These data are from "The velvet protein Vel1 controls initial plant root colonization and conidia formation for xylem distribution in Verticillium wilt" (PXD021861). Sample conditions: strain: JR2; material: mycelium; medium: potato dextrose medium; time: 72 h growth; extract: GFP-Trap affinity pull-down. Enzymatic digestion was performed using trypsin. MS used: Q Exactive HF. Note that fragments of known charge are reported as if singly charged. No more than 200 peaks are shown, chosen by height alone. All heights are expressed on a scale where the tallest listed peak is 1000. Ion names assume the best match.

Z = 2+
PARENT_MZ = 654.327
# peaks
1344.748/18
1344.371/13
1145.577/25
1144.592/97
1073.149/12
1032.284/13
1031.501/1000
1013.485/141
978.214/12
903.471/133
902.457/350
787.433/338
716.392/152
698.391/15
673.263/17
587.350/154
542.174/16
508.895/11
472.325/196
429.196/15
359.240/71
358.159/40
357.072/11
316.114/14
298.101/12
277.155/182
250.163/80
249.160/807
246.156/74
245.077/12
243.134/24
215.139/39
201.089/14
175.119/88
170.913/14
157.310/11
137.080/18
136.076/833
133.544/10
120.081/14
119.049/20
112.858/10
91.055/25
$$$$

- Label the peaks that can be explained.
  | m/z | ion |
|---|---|
| 175.119 | y1 +R |
| 246.156 | y2 +A |
| 359.240 | y3 +I |
| 472.325 | y4 +L |
| 587.350 | y5 +D |
| 716.392 | y6 +E |
| 787.433 | y7 +A |
| 902.457 | y8 +D |
| 1031.501 | y9 +E |
| 1144.592 | y10 +L |
| 277.155 | b2 +YL |
| 1013.485 | y9-H2O |
| 249.160 | a2 |
| 201.089 | AE internal |
| 215.139 | LE-CO internal |
| 243.134 | LE internal |
| 245.077 | ED internal |
| 298.101 | EDA-H2O internal |
| 316.114 | EDA internal |
| 358.159 | LED internal |
| 429.196 | LEDA internal |
| 136.076 | imm(Y) |
| 137.080 | imm(Y) iso1 |
| 250.163 | a2 iso1 |

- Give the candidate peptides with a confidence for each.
  YLEDAEDLIAR
Confidence in the match: 0.99

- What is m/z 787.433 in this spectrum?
  The peak at m/z 787.433 is the ion y7, which here means the last 7 residues (AEDLIAR), charge 1+.